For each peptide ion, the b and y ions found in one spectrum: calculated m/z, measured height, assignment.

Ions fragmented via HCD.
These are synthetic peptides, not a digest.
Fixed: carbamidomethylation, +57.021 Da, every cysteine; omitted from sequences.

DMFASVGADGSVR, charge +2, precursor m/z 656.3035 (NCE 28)
175.119 4 y1
247.075 33 b2
361.219 2 y3
394.143 32 b3
418.241 16 y4
424.217 1 y9 2+
465.180 12 b4
533.268 13 y5
552.212 5 b5
604.305 13 y6
661.326 100 y7
760.395 30 y8
847.427 64 y9
918.464 42 y10
1065.532 15 y11

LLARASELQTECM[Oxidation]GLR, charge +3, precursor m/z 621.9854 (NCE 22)
441.694 40 y7 2+
491.788 40 b9 2+
652.291 60 y5
741.425 60 b7
781.333 40 y6
819.390 20 y14 2+
854.509 40 b8
882.381 100 y7
982.568 20 b9

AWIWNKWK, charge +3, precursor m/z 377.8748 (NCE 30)
147.113 15 y1
258.124 37 b2
288.169 7 y4 2+
333.192 45 y2
381.208 17 y5 2+
437.750 23 y6 2+
461.287 22 y3
530.790 3 y7 2+
575.330 60 y4
761.409 100 y5
874.493 11 y6

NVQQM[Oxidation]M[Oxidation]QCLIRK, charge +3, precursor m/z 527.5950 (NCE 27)
147.113 2 y1
214.119 24 b2
303.214 6 y2
342.177 4 b3
409.239 1 y6 2+
416.298 3 y3
482.757 4 y7 2+
529.382 4 y4
556.275 10 y8 2+
620.304 30 y9 2+
684.333 100 y10 2+
733.867 7 y11 2+
817.471 2 y6
964.507 2 y7
1111.542 1 y8

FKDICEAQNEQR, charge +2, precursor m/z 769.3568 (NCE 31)
175.119 11 y1
276.171 41 b2
303.178 23 y2
373.183 7 y6 2+
391.198 50 b3
432.220 7 y3
504.282 14 b4
517.720 2 y8 2+
546.263 18 y4
664.312 5 b5
674.322 18 y5
695.823 38 y11 2+
745.359 45 y6
793.355 5 b6
864.392 4 b7
874.401 36 y7
992.451 4 b8
1034.432 96 y8
1147.516 39 y9
1235.536 4 b10
1262.543 100 y10

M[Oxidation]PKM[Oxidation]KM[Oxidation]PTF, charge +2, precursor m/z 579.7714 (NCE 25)
166.086 3 y1
245.095 17 b2
267.134 7 y2
364.187 86 y3
373.190 9 b3
393.680 5 y6 2+
398.182 3 b6 2+
446.708 8 b7 2+
457.727 71 y7 2+
497.232 100 b8 2+
506.254 24 y8 2+
511.222 11 y4
520.226 4 b4
639.317 7 y5
648.321 17 b5
786.352 21 y6
795.356 47 b6
914.447 14 y7
1011.500 3 y8

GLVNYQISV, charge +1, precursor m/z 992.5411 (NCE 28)
171.113 20 b2
205.118 14 y2
270.181 31 b3
384.224 33 b4
446.261 25 y4
547.287 100 b5
675.346 78 b6
788.430 81 b7
875.462 11 b8

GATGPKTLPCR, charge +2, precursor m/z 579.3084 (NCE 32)
129.066 7 b2
175.119 34 y1
230.114 9 b3
287.135 6 b4
335.150 3 y2
387.718 6 y6 2+
432.202 56 y3
436.245 44 y7 2+
464.755 72 y8 2+
512.283 8 b6
515.279 100 y9 2+
545.286 40 y4
550.798 18 y10 2+
613.330 9 b7
646.334 78 y5
726.414 19 b8
774.429 17 y6
871.482 41 y7
928.503 26 y8
983.498 7 b10
1029.551 7 y9

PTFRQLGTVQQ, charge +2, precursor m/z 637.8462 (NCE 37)
147.076 100 y1
199.108 12 b2
275.135 13 y2
315.672 9 b5 2+
400.724 13 b7 2+
451.248 22 b8 2+
502.277 22 b4
630.336 23 b5
743.420 24 b6
800.441 36 b7
901.489 88 b8
1000.557 44 b9
1076.585 12 y9
1128.616 29 b10
1177.632 10 y10

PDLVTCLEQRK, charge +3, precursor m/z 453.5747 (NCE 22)
147.113 1 y1
213.087 22 b2
216.140 4 y3 2+
303.214 1 y2
326.171 8 b3
337.203 2 y5 2+
417.219 3 y6 2+
425.239 3 b4
431.272 7 y3
467.742 17 y7 2+
517.277 25 y8 2+
526.287 3 b5
560.315 10 y4
573.819 68 y9 2+
606.806 2 b10 2+
631.332 100 y10 2+
673.399 6 y5
686.318 5 b6
833.430 2 y6
934.477 4 y7

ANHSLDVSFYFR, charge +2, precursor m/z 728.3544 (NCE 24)
175.119 8 y1
322.187 5 y2
323.146 25 b3
410.178 13 b4
485.251 4 y3
523.262 8 b5
632.319 5 y4
635.814 100 y10 2+
638.289 9 b6
692.836 12 y11 2+
719.351 85 y5
737.358 11 b7
818.420 14 y6
933.446 31 y7
1046.531 32 y8
1133.563 65 y9
1270.621 7 y10

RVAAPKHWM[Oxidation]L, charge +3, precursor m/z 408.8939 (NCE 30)
132.102 22 y1
256.177 11 b2
279.137 12 y2
327.214 69 b3
380.732 74 b7 2+
398.251 100 b4
414.215 7 y6 2+
465.217 4 y3
473.772 63 b8 2+
495.304 5 b5
547.290 14 b9 2+
602.276 4 y4
623.399 33 b6
730.370 3 y5
760.458 7 b7
827.423 5 y6

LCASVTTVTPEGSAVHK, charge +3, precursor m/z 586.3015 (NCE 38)
147.113 10 y1
274.122 33 b2
284.172 67 y2
345.159 13 b3
383.240 15 y3
412.717 48 y8 2+
432.191 11 b4
454.277 7 y4
463.241 5 y9 2+
531.260 9 b5
598.331 50 y6
632.307 5 b6
727.373 27 y7
733.355 4 b7
824.426 100 y8
925.474 24 y9
1024.542 6 y10
1125.590 4 y11
1226.638 4 y12